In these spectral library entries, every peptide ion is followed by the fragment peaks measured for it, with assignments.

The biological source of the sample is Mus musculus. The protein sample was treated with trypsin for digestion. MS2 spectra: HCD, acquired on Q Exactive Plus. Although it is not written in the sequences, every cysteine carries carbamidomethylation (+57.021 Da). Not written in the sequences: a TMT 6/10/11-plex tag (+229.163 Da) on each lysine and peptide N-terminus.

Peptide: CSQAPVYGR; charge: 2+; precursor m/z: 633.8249
1) 100.051 , 5
2) 107.967 , 5
3) 110.071 , 9
4) 112.087 , 13 <Imm-R-NH3>
5) 115.087 , 10
6) 116.071 , 13
7) 136.075 , 62 <Imm-Y>
8) 158.092 , 35 <y1-NH3>
9) 169.097 , 5 <internal AP>
10) 169.133 , 28 <internal PV-CO>
11) 172.108 , 12
12) 173.149 , 7
13) 175.118 , 67 <y1>
14) 175.156 , 5
15) 176.159 , 8
16) 186.152 , 7
17) 188.159 , 14
18) 197.128 , 20 <internal PV>
19) 215.113 , 25 <y2-NH3>
20) 221.092 , 8 <internal YG>
21) 229.167 , 6
22) 230.169 , 98 <intact tag>
23) 232.140 , 15 <y2>
24) 248.180 , 12
25) 287.134 , 6 <internal SQA>
26) 294.143 , 7
27) 303.148 , 11
28) 335.171 , 7
29) 338.666 , 16
30) 360.191 , 11 <internal PVY>
31) 362.205 , 35 <a1>
32) 371.223 , 12
33) 372.220 , 15
34) 376.275 , 6
35) 378.176 , 36 <y3-NH3>
36) 387.194 , 7
37) 390.199 , 39 <b1>
38) 395.202 , 14 <y3>
39) 424.001 , 6
40) 449.237 , 9 <a2>
41) 477.231 , 17 <b2>
42) 494.259 , 10
43) 531.292 , 7
44) 574.296 , 17 <y5-NH3>
45) 577.294 , 17 <a3>
46) 591.323 , 30 <y5>
47) 605.289 , 61 <b3>
48) 624.819 , 6 <prec-H2O++>
49) 625.317 , 9 <prec-NH3++>
50) 648.331 , 18 <a4>
51) 662.360 , 19 <y6>
52) 676.326 , 100 <b4>
53) 773.378 , 13 <b5>
54) 790.416 , 10 <y7>
55) 844.452 , 15 <a6>
56) 872.446 , 35 <b6>
57) 877.448 , 28 <y8>
58) 1035.509 , 8 <b7>
59) 1037.481 , 17
60) 1092.511 , 9
61) 1108.517 , 26
62) 1109.516 , 46
63) 1110.517 , 51
64) 1111.524 , 60
Match confidence: very strong